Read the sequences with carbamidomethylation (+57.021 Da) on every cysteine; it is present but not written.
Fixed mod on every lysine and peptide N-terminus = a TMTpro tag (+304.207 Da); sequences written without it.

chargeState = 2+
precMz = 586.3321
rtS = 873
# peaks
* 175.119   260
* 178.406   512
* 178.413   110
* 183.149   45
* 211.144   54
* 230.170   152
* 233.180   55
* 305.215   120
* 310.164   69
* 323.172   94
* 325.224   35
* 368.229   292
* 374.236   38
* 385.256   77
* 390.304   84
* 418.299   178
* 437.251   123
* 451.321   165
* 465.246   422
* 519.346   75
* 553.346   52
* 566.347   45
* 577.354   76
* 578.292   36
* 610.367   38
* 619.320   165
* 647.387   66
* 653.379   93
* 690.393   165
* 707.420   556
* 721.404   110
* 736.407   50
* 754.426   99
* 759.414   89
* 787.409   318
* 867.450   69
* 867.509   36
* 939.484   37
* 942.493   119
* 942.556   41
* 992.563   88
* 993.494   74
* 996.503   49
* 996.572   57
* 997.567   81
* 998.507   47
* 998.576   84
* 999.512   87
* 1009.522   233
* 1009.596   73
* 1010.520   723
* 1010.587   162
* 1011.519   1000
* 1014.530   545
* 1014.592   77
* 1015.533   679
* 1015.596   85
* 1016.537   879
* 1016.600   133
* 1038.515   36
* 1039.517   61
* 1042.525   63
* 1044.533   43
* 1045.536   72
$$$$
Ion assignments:
175.119	y1
385.256	y3
553.346	y5
610.367	y6
707.420	y7
465.246	b1
619.320	b3
787.409	b5
368.229	y3-NH3
690.393	y7-NH3
437.251	a1
759.414	a5
323.172	PGPA internal
305.215	whole tag
First choice: CPGPAPLR, 95%
Mods: only the fixed ones; Chemical formula: C45[13C]7H87N13[15N]2O13S; Share of listed intensity explained: 26%; Cleavages seen: 5 of 7; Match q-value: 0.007; Taxon: Homo sapiens; Observed mass: 1170.650 Da

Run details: The sample comes from Homo sapiens. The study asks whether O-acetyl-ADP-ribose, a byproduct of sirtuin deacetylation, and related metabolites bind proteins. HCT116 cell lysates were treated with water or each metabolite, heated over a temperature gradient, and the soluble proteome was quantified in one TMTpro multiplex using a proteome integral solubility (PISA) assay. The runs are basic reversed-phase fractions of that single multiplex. Experimental condition: strain: HCT116; material: cell lysate; extract: soluble fraction after 48-58 °C heat gradient; multiplexed treatments: water control, O-acetyl-ADP-ribose, ADP-ribose, nicotinamide, NAD, AMP (1 mM each). Digestion enzyme: trypsin. The mass spectrometer used was Orbitrap Fusion Lumos, with HCD as the fragmentation method.